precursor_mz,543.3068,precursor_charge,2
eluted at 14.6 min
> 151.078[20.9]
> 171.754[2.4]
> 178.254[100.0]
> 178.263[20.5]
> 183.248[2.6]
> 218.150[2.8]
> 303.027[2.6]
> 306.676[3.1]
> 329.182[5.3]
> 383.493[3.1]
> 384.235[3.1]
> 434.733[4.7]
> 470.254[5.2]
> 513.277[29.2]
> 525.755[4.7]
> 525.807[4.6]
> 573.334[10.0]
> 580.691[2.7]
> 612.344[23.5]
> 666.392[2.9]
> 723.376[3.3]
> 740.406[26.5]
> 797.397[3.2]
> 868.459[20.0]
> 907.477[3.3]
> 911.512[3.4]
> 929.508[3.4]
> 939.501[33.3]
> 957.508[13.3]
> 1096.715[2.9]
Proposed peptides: {"RINEVQQAK": 0.99}
Mods: none; Molecular formula: C45H80N16O15; Calculated monoisotopic mass: 1084.5989 Da; Mass error: +0.1 ppm; Bonds covered: 7 of 8; From protein: Synaptonemal complex central element protein 1 (SYCE1, Q8N0S2); Position in protein: 59-67; Observed mass: 1084.599 Da; Residues whose order the peaks leave open: I2-N3
Annotation: 218.150 y2+ | 306.676 b5++ | 329.182 y3-NH3+ | 384.235 b3+ | 434.733 b7++ | 470.254 b8++ | 513.277 b4+ | 573.334 y5+ | 612.344 b5+ | 723.376 b6-NH3+ | 740.406 b6+ | 868.459 b7+ | 929.508 y8+ | 939.501 b8+

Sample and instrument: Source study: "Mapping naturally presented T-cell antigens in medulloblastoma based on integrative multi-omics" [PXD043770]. In terms of species, the sample is from Homo sapiens. Conditions of this sample: material: brain tumor tissue; clinical group: medulloblastoma; extract: HLA class I immunoprecipitation (W6/32). The spectra come from peptides that were not subjected to protease digestion. Spectra were recorded on Orbitrap Fusion Lumos using CID fragmentation.